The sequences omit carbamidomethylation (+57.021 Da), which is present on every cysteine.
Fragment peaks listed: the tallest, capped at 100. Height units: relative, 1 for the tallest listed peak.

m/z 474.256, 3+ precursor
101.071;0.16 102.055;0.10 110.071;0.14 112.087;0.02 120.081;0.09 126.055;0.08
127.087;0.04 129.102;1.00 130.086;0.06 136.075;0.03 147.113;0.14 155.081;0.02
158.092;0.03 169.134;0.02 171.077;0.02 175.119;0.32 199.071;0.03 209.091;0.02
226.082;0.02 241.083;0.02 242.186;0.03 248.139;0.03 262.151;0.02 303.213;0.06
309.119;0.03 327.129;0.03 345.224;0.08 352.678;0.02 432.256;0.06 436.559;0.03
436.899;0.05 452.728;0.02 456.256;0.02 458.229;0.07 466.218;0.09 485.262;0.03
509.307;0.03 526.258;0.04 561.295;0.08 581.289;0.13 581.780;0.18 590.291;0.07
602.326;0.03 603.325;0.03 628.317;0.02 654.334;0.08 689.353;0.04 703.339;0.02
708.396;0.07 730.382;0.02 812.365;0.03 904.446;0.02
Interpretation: IKQFSQQEEKR 99%
PTMs: none
Elemental formula: C61H101N19O20
Calculated monoisotopic mass: 1419.7470 Da
Explained intensity: 40%
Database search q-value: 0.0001
Observed mass: 1419.746 Da
Order not shown by the fragments: S5-Q6
Peak labels: imm(Q) (101.07), imm(E) (102.06), imm(R-17) (112.09), imm(F) (120.08), y1-17 (158.09), y1 (175.12), b2 (242.19), y2 (303.21), y3 (432.26), y10^3 (436.56), y7^2 (452.73), y8^2 (526.26), y4 (561.30), y9-18^2 (581.29), y9-17^2 (581.78), y9^2 (590.29), y10^2 (654.33), y5 (689.35), y7 (904.45)

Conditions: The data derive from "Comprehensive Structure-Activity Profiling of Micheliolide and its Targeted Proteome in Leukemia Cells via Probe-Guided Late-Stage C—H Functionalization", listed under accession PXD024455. Taxonomy: Homo sapiens. The sample: strain: M9-ENL1; material: cell lysate; extract: neutravidin pull-down with biotinylated micheliolide probe. Protease used: trypsin. Precursors were fragmented using HCD; instrument: Q Exactive Plus.